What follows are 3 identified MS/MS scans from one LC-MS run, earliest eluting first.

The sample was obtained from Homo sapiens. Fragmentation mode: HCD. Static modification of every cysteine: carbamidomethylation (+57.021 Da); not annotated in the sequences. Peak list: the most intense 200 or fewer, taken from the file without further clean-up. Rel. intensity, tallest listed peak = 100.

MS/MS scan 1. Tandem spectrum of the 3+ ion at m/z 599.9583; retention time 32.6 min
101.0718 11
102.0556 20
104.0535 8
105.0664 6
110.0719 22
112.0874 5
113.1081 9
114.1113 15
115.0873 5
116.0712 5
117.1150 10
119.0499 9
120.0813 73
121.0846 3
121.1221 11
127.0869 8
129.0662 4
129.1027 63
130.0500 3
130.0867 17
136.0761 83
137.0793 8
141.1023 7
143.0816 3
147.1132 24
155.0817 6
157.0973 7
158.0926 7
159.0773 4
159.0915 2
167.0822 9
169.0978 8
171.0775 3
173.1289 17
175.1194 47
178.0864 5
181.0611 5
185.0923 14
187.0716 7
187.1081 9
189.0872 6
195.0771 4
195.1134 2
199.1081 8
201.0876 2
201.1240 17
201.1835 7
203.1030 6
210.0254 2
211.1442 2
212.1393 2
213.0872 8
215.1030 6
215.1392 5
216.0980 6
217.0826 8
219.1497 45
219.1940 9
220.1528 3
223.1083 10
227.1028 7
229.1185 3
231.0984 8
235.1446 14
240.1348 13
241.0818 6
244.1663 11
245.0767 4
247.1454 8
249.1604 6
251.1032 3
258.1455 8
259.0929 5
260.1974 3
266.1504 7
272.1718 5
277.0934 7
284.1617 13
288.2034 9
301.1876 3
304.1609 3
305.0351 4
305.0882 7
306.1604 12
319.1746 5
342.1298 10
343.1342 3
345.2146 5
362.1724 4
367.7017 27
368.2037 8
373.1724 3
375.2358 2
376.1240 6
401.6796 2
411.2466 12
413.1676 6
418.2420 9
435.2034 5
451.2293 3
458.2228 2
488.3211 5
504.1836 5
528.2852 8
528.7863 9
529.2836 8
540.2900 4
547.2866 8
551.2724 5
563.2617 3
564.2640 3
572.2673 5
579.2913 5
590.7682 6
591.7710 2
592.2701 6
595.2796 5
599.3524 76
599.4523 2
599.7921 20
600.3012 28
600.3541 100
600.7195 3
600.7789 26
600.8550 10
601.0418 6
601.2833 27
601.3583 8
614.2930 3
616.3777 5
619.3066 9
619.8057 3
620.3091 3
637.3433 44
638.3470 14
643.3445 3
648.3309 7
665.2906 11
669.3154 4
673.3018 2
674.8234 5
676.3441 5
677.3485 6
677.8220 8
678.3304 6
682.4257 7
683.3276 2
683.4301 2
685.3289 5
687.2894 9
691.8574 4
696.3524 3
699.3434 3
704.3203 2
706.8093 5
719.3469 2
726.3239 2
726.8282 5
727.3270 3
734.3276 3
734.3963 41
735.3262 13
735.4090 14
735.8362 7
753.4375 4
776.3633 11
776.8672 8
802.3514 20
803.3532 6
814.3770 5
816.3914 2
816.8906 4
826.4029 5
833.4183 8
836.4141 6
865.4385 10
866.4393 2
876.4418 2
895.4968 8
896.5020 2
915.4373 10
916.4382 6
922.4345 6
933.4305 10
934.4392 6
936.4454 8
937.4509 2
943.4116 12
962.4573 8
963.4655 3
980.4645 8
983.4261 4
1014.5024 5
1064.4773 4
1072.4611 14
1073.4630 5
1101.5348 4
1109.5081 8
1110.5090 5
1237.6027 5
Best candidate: FVDAQKEDMPPEHVR
Probability correct: 99%
Ion assignments:
ion	m/z
immonium F	120.08
y(1)	175.12
a(2)	219.15
y(5)	637.34
y(6)	734.40
y(6)^2	367.70
immonium H	110.07
immonium E	102.06
y(5) M+1	638.35
y(3)	411.25
y(13)^2	776.36
immonium Q	101.07
b(8)	933.43
y(7)	865.44
y(10)^2	619.31
immonium M	104.05
y(6)^2 M+1	368.20
b(2)	247.15
y(8)-H2O	962.46
y(8)	980.46
y(9)	1109.51
y(13)^2 M+1	776.87
y(1)-NH3	158.09
b(8) M+1	934.44
y(5)^2	319.17
immonium R-NH3	112.09
y(10)	1237.60
y(9) M+1	1110.51
b(10)-H2O^2	572.27
y(11)-NH3^2	674.82
y(4)	540.29
y(14)-H2O^2	816.89
b(9)	1064.48
b(3)	362.17
y(8)-H2O M+1	963.47
int. KED	373.17
a(2) M+1	220.15
immonium F M+1	121.08
y(10)^2 M+1	619.81
y(10)^2 M+2	620.31
y(11)^2	683.33
y(7) M+1	866.44

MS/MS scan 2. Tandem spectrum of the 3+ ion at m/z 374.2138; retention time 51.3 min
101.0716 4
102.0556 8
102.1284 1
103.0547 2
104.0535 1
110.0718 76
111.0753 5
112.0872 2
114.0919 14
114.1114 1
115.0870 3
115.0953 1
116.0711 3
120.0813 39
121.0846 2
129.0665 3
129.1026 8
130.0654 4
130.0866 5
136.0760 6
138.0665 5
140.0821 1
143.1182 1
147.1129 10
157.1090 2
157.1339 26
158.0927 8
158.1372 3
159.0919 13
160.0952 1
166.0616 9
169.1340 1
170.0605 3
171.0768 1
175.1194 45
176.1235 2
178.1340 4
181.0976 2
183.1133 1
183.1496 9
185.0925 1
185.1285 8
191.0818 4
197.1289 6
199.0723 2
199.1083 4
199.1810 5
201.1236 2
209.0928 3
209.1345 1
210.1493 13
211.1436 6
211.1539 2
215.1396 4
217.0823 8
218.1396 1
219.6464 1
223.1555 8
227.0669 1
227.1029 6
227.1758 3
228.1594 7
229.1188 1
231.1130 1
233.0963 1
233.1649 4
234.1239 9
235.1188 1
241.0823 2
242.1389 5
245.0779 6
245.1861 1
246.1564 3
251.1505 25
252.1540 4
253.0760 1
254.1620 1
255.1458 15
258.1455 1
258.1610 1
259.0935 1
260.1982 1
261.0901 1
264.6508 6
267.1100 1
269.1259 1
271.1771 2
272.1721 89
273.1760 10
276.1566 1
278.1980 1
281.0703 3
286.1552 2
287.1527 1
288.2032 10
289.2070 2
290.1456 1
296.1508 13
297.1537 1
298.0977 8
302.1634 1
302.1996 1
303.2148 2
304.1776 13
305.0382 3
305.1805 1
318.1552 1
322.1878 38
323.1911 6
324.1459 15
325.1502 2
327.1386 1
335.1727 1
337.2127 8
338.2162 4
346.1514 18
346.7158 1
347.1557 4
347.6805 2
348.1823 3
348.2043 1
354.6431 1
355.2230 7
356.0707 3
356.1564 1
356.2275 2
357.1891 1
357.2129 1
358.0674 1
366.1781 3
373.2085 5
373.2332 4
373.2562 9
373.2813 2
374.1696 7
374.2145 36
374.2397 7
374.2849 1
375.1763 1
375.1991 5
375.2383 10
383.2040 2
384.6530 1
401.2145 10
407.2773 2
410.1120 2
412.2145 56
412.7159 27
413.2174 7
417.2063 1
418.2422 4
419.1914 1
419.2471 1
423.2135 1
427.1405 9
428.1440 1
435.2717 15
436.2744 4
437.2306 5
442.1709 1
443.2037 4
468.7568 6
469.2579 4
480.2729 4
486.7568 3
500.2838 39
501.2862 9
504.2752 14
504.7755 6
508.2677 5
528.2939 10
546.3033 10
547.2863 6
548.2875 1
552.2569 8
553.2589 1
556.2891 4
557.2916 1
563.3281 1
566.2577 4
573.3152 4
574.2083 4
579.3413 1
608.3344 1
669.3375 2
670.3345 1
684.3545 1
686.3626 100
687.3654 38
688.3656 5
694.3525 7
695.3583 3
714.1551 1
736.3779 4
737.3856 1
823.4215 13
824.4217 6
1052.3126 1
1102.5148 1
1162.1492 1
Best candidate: LALHWVEPR
Probability correct: 99%
Ion assignments:
ion	m/z
y(5)	686.36
y(2)	272.17
immonium H	110.07
y(6)^2	412.21
y(1)	175.12
y(4)	500.28
int. ALH	322.19
y(5) M+1	687.37
precursor^3	374.21
y(6)^2 M+1	412.72
a(2)	157.13
int. LH	251.15
y(2)-NH3	255.15
b(4)	435.27
int. HW	324.15
y(8)^2	504.28
y(6)	823.42
int. HW-CO	296.15
immonium W	159.09
y(3)	401.21
y(2) M+1	273.18
y(4) M+1	501.29
int. HWVE	552.26
immonium E	102.06
b(2)	185.13
y(1)-NH3	158.09
int. LH-CO	223.16
y(6)^2 M+2	413.22
int. EP	227.10
y(6) M+1	824.42
y(8)^2 M+1	504.78
y(7)^2	468.76
int. ALH M+1	323.19
y(5) M+2	688.37
immonium H M+1	111.08
int. LHW	437.23
int. ALHW	508.27
b(4) M+1	436.27
y(7)^2 M+1	469.26
int. LH M+1	252.15
int. EP-CO	199.11
a(2) M+1	158.14
int. EP-H2O	209.09
y(3)-H2O	383.20
int. VE-CO	201.12
a(4)	407.28
y(5)-NH3	669.34
y(1)-H2O	157.11
int. HW M+1	325.15
y(1) M+1	176.12
int. WV	286.16
immonium R-NH3	112.09
int. HWV	423.21
y(2)-H2O	254.16
int. WV-CO	258.16
int. HWVE M+1	553.26
y(5)-NH3^2	335.17
immonium W M+1	160.10
b(4)-H2O^2	209.13
b(4)^2	218.14
y(5)-NH3 M+1	670.33
int. HW-CO M+1	297.15
int. VE	229.12

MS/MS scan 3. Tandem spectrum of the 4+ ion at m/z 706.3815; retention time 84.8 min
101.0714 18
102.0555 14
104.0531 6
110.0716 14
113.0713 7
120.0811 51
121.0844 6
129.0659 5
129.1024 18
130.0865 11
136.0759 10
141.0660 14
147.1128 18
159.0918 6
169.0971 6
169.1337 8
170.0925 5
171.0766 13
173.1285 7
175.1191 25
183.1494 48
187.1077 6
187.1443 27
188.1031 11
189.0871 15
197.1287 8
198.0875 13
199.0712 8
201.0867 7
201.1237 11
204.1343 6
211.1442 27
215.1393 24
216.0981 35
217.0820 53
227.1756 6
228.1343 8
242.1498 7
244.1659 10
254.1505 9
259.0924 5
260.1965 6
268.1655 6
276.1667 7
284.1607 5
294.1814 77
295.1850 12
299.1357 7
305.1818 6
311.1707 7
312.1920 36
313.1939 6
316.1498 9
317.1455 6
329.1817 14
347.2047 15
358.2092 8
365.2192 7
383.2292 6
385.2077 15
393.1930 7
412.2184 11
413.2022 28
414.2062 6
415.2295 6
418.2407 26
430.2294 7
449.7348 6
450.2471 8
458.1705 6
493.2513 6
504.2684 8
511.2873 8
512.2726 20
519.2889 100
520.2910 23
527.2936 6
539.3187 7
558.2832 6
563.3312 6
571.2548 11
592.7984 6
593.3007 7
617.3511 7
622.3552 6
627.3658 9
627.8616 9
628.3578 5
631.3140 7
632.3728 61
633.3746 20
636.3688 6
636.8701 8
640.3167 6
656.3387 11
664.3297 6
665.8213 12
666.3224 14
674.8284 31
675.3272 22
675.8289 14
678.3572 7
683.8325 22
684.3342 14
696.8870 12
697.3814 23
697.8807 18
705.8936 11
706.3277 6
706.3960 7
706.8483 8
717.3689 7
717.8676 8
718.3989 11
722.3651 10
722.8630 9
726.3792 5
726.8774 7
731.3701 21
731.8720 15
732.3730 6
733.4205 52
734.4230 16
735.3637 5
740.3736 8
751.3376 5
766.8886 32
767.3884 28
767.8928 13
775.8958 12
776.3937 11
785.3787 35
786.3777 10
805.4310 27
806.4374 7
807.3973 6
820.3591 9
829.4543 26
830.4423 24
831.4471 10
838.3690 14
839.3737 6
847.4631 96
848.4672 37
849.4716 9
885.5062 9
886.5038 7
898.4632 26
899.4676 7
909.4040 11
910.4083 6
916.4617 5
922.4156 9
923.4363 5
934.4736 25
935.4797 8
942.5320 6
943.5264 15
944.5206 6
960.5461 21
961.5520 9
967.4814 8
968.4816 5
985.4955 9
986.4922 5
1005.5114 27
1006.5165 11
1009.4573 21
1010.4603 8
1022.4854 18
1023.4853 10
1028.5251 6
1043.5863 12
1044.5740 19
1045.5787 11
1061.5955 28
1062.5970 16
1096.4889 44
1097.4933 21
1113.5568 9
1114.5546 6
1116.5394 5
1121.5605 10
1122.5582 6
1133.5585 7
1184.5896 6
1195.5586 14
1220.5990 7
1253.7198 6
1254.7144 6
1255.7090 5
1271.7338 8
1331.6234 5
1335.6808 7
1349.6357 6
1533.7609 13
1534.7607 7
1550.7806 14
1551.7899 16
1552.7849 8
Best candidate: QSTLVIAEHANDSLAPITLNTITAATR at M+1
Probability correct: 90%
Ion assignments:
ion	m/z
y(5)	519.29
y(8)	847.46
int. PIT-H2O	294.18
y(6)	632.37
y(7)	733.42
int. PI-CO	183.15
y(8) M+1	848.47
int. PIT	312.19
b(2)	216.10
b(15)-H2O^2	766.89
b(13)-H2O^2	674.83
b(15)-H2O^2 M+1	767.39
b(4)-NH3	413.20
y(10)	1061.60
int. PI	211.14
int. TL-CO	187.14
y(16)^2	829.45
y(4)	418.24
y(1)	175.12
y(8)-NH3	830.44
int. TL	215.14
y(5) M+1	520.29
b(13)^2	683.83
b(13)-H2O^2 M+1	675.33
y(9)	960.55
b(14)-H2O^2	731.37
b(5)-NH3	512.27
y(6) M+1	633.37
y(10)-NH3	1044.57
a(1)	101.07
y(10) M+1	1062.60
y(7) M+1	734.42
b(15) M+1	1551.79
int. ST	189.09
y(3)	347.20
b(14)-H2O^2 M+1	731.87
y(9)-NH3	943.53
b(13)-H2O^2 M+2	675.83
b(13)^2 M+1	684.33
int. TLN	329.18
immonium E	102.06
b(15)	1550.78
immonium H	110.07
int. ST-H2O	171.08
b(15)-H2O^2 M+2	767.89
b(2)-H2O	198.09
b(15)-NH3	1533.76
int. PIT-H2O M+1	295.19
y(10)-H2O	1043.59
b(15)^2	775.90
b(15)^2 M+1	776.39
a(2)	188.10
y(10)-NH3 M+1	1045.58
int. SL	201.12
b(4)-H2O	412.22
y(8)-NH3 M+1	831.45
y(9) M+1	961.55
y(8) M+2	849.47
int. DSL	316.15
y(12)-NH3^2	627.86
y(12)-H2O^2	627.37
b(5)-H2O	511.29
int. LN	228.13
int. TL-H2O	197.13
b(14)^2	740.37
y(12)^2 M+1	636.87
b(15) M+2	1552.78
b(2)-NH3	199.07
y(7)-H2O^2	358.21
y(12)	1271.73
int. TLN-H2O	311.17
b(4)	430.23
b(12)-H2O^2	631.31
int. SL-CO	173.13
b(15)-NH3 M+1	1534.76
b(3)-H2O	299.14
int. PITLN	539.32
y(2)	276.17
int. AE	201.09
b(12)^2	640.32
y(9)-H2O	942.53
int. AP	169.10
y(12)^2	636.37
b(13)-NH3	1349.64
y(12)-NH3	1254.71
b(4)-NH3 M+1	414.21
y(8)-H2O^2	415.23
int. APIT	383.23
b(3)	317.15
b(14)-H2O^2 M+2	732.37
int. PIT M+1	313.19
y(12)-H2O	1253.72
y(12)-NH3 M+1	1255.71
y(12)-NH3^2 M+1	628.36